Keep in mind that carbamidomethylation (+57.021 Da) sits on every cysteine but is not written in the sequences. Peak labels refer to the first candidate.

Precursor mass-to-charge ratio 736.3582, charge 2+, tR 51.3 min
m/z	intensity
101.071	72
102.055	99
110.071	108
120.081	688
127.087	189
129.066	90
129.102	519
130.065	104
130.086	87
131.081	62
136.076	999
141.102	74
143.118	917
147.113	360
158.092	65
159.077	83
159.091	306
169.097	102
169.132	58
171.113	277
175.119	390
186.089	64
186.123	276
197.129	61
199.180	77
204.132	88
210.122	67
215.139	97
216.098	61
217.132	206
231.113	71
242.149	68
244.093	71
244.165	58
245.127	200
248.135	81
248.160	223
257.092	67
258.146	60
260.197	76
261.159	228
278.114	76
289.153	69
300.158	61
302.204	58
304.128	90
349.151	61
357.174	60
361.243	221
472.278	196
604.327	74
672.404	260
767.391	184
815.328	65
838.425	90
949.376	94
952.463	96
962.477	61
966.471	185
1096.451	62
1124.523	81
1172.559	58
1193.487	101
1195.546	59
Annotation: y1 +K at 147.113; y2 +T at 248.160; y3 +L at 361.243; y5 +DQ at 604.327; y6 +Y at 767.391; y7 +A at 838.425; y8 +N at 952.463; y10 +GY at 1172.559; b2 +GL at 171.113; b3 +E at 300.158; b4 +G at 357.174; y1-H2O at 129.102; y1-NH3 at 130.086; y4-NH3 at 472.278; a2 at 143.118; internal YNA at 349.151; Q immonium at 101.071; E immonium at 102.055; Y immonium at 136.076
Likeliest peptide: GLEGYNAYDQLTK, 0.99
Monoisotopic mass: 1470.6991 Da; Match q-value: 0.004; Protein match: glucose-6-phosphate 1-epimerase (PTTT1_LOCUS30700, A0A8J9S988); Residues: 180-192; Organism: Phaeodactylum tricornutum; Residues whose order the peaks leave open: G1-L2, D9-Q10

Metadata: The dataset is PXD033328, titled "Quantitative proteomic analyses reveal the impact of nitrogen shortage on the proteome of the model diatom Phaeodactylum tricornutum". Sample species: Phaeodactylum tricornutum. The sample: strain: Pt1 CCMP2561; material: cells; time: 7 days. Protease: trypsin. Instrument and fragmentation method: Q Exactive HF, HCD.